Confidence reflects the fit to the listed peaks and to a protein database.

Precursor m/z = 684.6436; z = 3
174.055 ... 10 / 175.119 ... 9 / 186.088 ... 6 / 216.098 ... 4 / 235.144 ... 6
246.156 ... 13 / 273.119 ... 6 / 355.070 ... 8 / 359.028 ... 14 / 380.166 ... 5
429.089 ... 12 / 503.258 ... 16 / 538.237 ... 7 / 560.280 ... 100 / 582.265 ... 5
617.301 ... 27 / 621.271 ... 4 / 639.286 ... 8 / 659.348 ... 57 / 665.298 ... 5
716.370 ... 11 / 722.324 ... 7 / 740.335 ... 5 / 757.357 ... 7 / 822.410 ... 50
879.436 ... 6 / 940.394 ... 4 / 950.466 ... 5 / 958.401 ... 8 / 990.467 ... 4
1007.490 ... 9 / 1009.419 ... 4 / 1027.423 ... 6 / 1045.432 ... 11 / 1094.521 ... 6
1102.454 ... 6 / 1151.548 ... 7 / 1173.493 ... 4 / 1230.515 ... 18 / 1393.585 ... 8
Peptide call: M(+15.99)VTYAGADKESGQFSW(+31.99)AR [less likely]
Neutral mass: 2050.909 Da
Peaks accounted for: 175.119 = y1, 246.156 = y2, 582.265 = b5, 621.271 = b6-H2O, 639.286 = b6, 1151.548 = b11-H2O

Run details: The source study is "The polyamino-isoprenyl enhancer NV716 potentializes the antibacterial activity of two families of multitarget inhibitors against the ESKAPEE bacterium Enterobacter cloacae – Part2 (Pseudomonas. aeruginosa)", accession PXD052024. The analysed material came from Pseudomonas aeruginosa BWHPSA046. Recorded for this sample: strain: PAO1; material: total cell lysate; extract: streptavidin enrichment of desthiobiotin-clicked proteins. Peptides were produced with trypsin as the protease. MS instrument: Q Exactive Plus. Processing: isotope clusters collapsed and converted to charge 1; other peaks left as measured.